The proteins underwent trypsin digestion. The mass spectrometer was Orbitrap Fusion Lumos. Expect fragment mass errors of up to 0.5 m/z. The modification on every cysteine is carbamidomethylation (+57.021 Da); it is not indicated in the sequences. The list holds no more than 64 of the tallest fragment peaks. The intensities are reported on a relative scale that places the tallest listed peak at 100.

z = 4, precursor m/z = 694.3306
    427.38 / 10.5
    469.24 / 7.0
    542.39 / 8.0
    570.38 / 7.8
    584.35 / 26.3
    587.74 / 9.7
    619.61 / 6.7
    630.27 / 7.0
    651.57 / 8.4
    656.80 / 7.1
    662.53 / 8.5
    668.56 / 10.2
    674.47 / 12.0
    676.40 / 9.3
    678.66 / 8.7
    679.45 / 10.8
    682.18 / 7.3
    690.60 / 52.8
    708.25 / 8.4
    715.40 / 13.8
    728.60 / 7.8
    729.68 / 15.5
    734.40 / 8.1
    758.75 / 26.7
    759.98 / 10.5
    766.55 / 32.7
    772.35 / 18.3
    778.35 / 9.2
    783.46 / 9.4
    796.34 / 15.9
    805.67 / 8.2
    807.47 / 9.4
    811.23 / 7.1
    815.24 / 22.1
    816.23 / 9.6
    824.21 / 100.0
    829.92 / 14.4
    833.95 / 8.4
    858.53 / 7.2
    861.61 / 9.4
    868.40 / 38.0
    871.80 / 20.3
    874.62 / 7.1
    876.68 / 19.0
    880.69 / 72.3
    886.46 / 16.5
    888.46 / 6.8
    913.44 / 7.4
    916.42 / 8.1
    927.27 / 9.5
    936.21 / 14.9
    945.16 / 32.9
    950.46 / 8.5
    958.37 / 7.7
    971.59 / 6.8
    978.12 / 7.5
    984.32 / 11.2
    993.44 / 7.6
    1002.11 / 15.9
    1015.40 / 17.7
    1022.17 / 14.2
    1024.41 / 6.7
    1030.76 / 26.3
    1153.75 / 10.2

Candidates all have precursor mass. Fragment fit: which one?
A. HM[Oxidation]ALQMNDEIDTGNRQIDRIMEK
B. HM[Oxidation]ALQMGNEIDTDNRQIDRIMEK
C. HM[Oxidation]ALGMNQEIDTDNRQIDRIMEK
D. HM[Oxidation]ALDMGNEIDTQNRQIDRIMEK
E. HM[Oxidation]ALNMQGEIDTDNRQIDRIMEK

Option D. Matches among the b and y ions: 12 for A, 13 for B, 14 for C, 23 for D and 12 for E.

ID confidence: probable
Ion assignments: 676.40 = y5, 766.55 = y12^2, 824.21 = y13^2, 880.69 = y14^2, 945.16 = y15^2, 1002.11 = y16^2, 1030.76 = y17^2, 1153.75 = y19^2, 807.47 = y20^3, 469.24 = b4, 584.35 = b5, 715.40 = b6, 772.35 = b7, 886.46 = b8, 1015.40 = b9, 868.40 = b8-18, 858.53 = a8, 936.21 = b16^2 or y15-18^2